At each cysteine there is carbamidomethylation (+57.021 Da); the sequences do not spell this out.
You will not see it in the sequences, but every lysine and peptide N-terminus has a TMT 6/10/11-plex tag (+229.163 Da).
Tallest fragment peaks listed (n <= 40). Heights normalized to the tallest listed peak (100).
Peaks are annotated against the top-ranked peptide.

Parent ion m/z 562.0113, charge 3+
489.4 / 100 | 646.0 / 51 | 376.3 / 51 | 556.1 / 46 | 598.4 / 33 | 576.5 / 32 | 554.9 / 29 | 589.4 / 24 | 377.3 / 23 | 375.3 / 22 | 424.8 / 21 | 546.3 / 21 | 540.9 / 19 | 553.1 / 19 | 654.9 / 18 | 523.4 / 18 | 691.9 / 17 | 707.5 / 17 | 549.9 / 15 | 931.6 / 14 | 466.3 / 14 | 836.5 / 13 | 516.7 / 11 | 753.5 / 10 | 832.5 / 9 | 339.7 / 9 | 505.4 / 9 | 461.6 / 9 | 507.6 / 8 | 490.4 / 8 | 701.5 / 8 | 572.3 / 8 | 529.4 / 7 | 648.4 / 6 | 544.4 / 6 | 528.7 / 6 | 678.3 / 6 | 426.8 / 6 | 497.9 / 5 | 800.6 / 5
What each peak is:
m/z 339.7: b4^2
m/z 375.3: b5^2
m/z 376.3: y1
m/z 424.8: b6^2
m/z 489.4: y2
m/z 490.4: y2 iso1
m/z 544.4: y8-H2O^2
m/z 554.9: b8^2
m/z 556.1: prec-H2O^3
m/z 576.5: y3
m/z 589.4: b9-H2O^2
m/z 598.4: b9^2
m/z 646.0: b10-H2O^2
m/z 654.9: b10^2
m/z 707.5: y4
m/z 836.5: y5
Candidate peptides:
* LVHVAVEMSLK, very strong, 99%
Formula: C71[13C]8H136N16[15N]2O19S | Theoretical neutral mass: 1683.0159 Da | Mass error: -2.3 ppm | Share of listed intensity explained: 64% | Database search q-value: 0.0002 | Neutral mass: 1683.012 Da | Order taken from the database: L1-V4

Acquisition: Material from Homo sapiens was analysed. Proteolysis: trypsin. The measurements used Orbitrap Fusion Lumos as the mass spectrometer and CID for fragmentation. Low-resolution MS/MS; allow 0.5 m/z on fragment masses.